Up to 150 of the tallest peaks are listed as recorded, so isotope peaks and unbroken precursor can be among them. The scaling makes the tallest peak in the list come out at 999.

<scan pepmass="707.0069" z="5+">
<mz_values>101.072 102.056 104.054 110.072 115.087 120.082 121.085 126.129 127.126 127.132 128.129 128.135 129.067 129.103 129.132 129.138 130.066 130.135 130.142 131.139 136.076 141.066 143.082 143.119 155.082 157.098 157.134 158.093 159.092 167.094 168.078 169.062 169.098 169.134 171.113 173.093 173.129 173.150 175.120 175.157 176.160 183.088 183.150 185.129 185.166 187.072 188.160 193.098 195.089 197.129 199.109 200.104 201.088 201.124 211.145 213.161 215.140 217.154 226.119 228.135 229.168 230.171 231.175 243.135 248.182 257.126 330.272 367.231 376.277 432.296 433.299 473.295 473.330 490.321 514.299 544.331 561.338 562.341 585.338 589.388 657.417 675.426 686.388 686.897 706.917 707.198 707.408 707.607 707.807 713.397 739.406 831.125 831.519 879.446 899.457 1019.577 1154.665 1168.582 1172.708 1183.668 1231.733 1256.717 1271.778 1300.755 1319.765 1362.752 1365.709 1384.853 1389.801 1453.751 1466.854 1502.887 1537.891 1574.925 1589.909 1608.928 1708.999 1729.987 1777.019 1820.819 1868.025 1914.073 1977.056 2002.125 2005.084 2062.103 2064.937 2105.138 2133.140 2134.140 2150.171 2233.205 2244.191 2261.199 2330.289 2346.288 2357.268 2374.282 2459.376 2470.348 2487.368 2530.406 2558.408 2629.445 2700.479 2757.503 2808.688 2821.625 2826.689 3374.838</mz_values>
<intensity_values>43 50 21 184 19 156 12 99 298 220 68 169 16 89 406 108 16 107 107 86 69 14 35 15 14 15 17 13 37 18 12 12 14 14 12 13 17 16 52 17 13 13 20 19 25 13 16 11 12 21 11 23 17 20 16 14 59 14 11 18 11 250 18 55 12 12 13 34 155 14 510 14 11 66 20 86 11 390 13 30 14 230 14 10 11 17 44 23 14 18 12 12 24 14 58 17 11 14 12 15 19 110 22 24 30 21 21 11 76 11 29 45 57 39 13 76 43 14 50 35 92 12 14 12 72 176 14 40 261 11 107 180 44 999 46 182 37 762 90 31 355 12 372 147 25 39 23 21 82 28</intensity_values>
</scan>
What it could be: {"(+229.16)-HFAQADK(+229.16)PIAAVC(+57.02)HGAQLLAAAGVLEGK(+229.16)": "90%"}
Elemental formula: C150[13C]12H263N40[15N]3O42S | Precursor mass error: +5.1 ppm | Explained intensity: 83% | Bonds covered: 24 of 27 | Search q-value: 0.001 | Protein: DJ-1/PfpI family protein (thiJ, Q0KEM7)
Fragment assignments:
m/z 101.07: imm Q
m/z 102.06: imm E
m/z 110.07: imm H
m/z 115.09: int. AA-CO
m/z 120.08: imm F
m/z 121.09: imm F iso1
m/z 126.13: reporter
m/z 127.13: reporter
m/z 127.13: reporter
m/z 128.13: reporter
m/z 128.14: reporter
m/z 129.07: int. GA
m/z 129.10: int. GV-CO
m/z 129.13: reporter
m/z 129.14: reporter
m/z 130.14: reporter
m/z 130.14: reporter
m/z 131.14: reporter
m/z 143.08: int. AA
m/z 143.12: int. AV-CO
m/z 157.10: int. GV
m/z 157.13: int. IA-CO
m/z 167.09: int. HG-CO
m/z 171.11: int. AV
m/z 183.15: int. PI-CO
m/z 185.13: int. IA
m/z 185.17: int. VL-CO
m/z 187.07: int. AD
m/z 195.09: int. HG
m/z 200.10: int. AQ
m/z 211.15: int. PI
m/z 213.16: int. VL
m/z 215.14: int. LE-CO
m/z 217.15: y2^2
m/z 228.14: int. AGV
m/z 230.17: tag ion
m/z 231.18: tag ion iso1
m/z 243.14: int. LE
m/z 257.13: int. GAQ
m/z 367.23: b1
m/z 376.28: y1
m/z 433.30: y2
m/z 473.30: int. DK(+229.16)
m/z 514.30: b2
m/z 544.33: y3-H2O
m/z 562.34: y3
m/z 585.34: b3
m/z 657.42: y4-H2O
m/z 675.43: y4
m/z 713.40: b4
m/z 831.52: y6
m/z 899.46: b6
m/z 1256.72: b7
m/z 1466.85: b9
m/z 1537.89: b10
m/z 1608.93: b11
m/z 1868.03: b13
m/z 2005.08: b14
m/z 2062.10: b15
m/z 2105.14: a16
m/z 2133.14: b16
m/z 2134.14: b16 iso1
m/z 2233.21: a17
m/z 2244.19: b17-NH3
m/z 2261.20: b17
m/z 2346.29: a18
m/z 2357.27: b18-NH3
m/z 2374.28: b18
m/z 2459.38: a19
m/z 2470.35: b19-NH3
m/z 2487.37: b19
m/z 2530.41: a20
m/z 2558.41: b20
m/z 2629.45: b21
m/z 2700.48: b22
m/z 2757.50: b23

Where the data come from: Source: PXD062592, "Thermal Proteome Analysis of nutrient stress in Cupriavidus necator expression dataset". The analysed material came from Cupriavidus necator H16. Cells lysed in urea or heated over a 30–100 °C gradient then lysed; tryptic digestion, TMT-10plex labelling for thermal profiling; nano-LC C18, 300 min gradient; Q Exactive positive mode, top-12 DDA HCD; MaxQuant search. Conditions of this sample: strain: H16; material: cells. enzyme=trypsin. The measurements were made on Q Exactive. Processing: isotope clusters collapsed and converted to charge 1; other peaks left as measured.